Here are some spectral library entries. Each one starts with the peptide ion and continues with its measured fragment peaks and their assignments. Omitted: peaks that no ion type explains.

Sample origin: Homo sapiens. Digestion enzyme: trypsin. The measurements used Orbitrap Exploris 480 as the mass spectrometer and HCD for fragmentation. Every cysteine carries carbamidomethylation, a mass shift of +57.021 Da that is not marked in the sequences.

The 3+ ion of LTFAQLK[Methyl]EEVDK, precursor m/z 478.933
<peaks>
120.0807   100.00 = F immonium
129.1022   37.01 = y1-18
130.0862   32.52 = y1-17
147.1128   54.15 = y1
187.1443   54.05 = a2
191.1184   14.33 = internal FA-28
197.1297   9.07 = b2-18
215.1390   31.20 = b2
219.1127   10.63 = internal FA
221.1283   42.75 = internal TF-28
231.1153   6.12 = internal TF-18
244.1305   7.19 = y2-18
249.1232   18.91 = internal TF
256.2029   5.85 = internal LK[Methyl]
262.1396   37.96 = y2
320.1637   5.88 = internal TFA
347.1712   10.44 = internal FAQ
361.2085   8.44 = y3
493.2685   9.67 = y8-17^2+
501.7801   9.01 = y8^2+
537.2968   39.70 = y9^2+
561.3126   9.31 = b5
610.8303   65.28 = y10^2+
619.2953   6.97 = y5
661.3550   51.46 = y11^2+
761.4034   13.15 = y6
874.4923   17.11 = y7
1002.5537   9.77 = y8
1073.5870   19.71 = y9
</peaks>
Conf.: 85%

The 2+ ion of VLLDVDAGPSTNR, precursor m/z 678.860
<peaks>
175.1194   22.93 = y1
185.1646   94.34 = a2
187.1077   5.94 = internal DV-28
199.1798   9.85 = internal LL-28
201.1240   7.72 = internal LD-28
213.1599   90.52 = b2
215.1031   5.46 = internal DV
227.1762   8.95 = internal LL
229.1172   11.58 = internal LD
289.1664   5.65 = y2
326.2420   10.83 = b3
328.1858   11.46 = internal LDV
330.1271   7.17 = internal DVD
342.2023   22.66 = internal LLD
390.2103   5.64 = y3
441.2717   21.68 = b4
574.2956   32.60 = y5
614.2894   9.76 = y6-17
631.3151   68.47 = y6
670.3411   5.42 = precursor-17^2+
685.3218   6.51 = y7-17
702.3531   92.67 = y7
817.3779   96.31 = y8
916.4442   56.20 = y9
1031.4780   100.00 = y10
1144.5588   81.88 = y11
</peaks>
Conf.: 99%